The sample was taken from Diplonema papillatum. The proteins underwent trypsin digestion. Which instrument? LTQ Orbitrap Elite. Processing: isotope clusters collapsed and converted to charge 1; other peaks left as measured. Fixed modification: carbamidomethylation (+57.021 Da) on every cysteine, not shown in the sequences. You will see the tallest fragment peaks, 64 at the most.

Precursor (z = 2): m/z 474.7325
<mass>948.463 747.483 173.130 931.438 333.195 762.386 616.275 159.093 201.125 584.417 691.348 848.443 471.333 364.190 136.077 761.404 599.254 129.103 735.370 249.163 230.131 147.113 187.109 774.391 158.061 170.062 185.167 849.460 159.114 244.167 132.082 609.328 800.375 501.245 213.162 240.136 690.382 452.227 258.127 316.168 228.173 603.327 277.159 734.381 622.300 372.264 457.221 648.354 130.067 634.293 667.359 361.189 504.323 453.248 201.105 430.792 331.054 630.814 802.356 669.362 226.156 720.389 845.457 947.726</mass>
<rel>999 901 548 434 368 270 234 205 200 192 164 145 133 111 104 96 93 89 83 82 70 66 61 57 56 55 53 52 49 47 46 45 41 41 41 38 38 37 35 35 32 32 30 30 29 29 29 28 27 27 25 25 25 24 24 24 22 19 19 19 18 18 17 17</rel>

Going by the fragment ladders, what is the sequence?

The neutral mass of the precursor (m/z 474.7325, 2+) is 947.450 Da.

Beginning at water plus a proton (19.018), read the y ions from the C-terminus:
y1 147.113: +128.095 = K
y2 333.195: +186.082 = W
y? 691.348: +358.153 = unidentified residues
y? 762.386: +71.038 = A
Subtract the last y ion from the whole peptide (MH+): 186.07 = W

The b-ion series, read from the N-terminus, with a start of 1.007 (one proton):
b2 258.127: +257.120 = a gap that may be A + W, or E + K, or E + Q (this step gives no order)
b4 501.245: +243.118 = a gap that may be D + K, or G + W, or R + S (this step gives no order)
b5 616.275: +115.030 = D
b6 802.356: +186.081 = W
Last b ion to MH+ minus water: 128.09 = K

Combined: WA[243.118]DWK. These steps give only the mass of each gap.

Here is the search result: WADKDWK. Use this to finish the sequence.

DK accounts for the 243.118 gap (calc. 243.122).
Calculated mass 947.450 Da; observed 947.450 Da.

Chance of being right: 90%
Explained peaks: 147.11 (y1) | 333.20 (y2) | 691.35 (y5) | 762.39 (y6) | 258.13 (b2) | 501.25 (b4) | 616.28 (b5) | 802.36 (b6) | 129.10 (y1-H2O) | 316.17 (y2-NH3) | 599.25 (b5-NH3) | 230.13 (a2) | 948.46 (precursor) | 159.09 (imm W)